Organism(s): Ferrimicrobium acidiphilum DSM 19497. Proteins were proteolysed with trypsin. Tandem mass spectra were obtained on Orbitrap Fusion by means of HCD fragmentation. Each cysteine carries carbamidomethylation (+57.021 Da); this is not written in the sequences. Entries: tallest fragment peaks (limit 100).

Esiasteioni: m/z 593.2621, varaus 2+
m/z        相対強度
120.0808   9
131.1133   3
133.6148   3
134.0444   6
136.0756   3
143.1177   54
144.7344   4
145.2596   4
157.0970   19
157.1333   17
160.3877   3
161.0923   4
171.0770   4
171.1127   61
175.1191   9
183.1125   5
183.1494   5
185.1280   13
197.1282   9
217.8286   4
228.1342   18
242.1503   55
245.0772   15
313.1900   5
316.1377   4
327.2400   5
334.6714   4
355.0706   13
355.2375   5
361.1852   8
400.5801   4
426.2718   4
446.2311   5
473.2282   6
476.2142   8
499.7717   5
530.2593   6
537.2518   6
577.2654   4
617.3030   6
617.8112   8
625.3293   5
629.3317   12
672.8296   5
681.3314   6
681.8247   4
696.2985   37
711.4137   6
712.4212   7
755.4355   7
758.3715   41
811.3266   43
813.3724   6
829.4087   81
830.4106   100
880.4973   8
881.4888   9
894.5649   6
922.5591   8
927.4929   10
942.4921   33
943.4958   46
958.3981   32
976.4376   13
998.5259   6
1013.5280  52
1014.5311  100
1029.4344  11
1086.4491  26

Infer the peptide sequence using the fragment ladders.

The neutral mass is 1184.510 Da for the 2+ precursor at m/z 593.2621.

The y-ion series, read from the C-terminus, with a start of 19.018 (water plus a proton):
y1 175.1191: +156.1013 = R
y 361.1852: +186.0661 = a gap that may be W, or A + D, or E + G (this step gives no order)
y 476.2142: +115.0290 = D
y 696.2985: +220.0843 = a gap that may be G + Y (this step gives no order)
y 811.3266: +115.0281 = D
y 958.3981: +147.0715 = F
y 1029.4344: +71.0363 = A
y 1086.4491: +57.0147 = G
Intact peptide (MH+) less the final y ion: 99.07 = V

b ladder, read from the N-terminal end, beginning with a proton (1.007):
b 157.0970: +156.0897 = a gap that may be R, or G + V (this step gives no order)
b 228.1342: +71.0372 = A

So far the sequence reads VGAFD(220.0843 Da)D(186.0661 Da)R, with masses in place of the unread parts.

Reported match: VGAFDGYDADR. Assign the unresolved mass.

220.0843 Da is GY, whose residues add up to 220.085.
186.0661 Da is AD, whose residues add up to 186.064.
The peptide's calculated mass is 1184.510 Da.

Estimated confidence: 0.99
Fragment ions: imm. F 120.0808, imm. Y 136.0756, b2 157.0970, y1 175.1191, b3 228.1342, y3 361.1852, y4 476.2142, y6 696.2985, y7 811.3266, y8 958.3981, y9 1029.4344, y10 1086.4491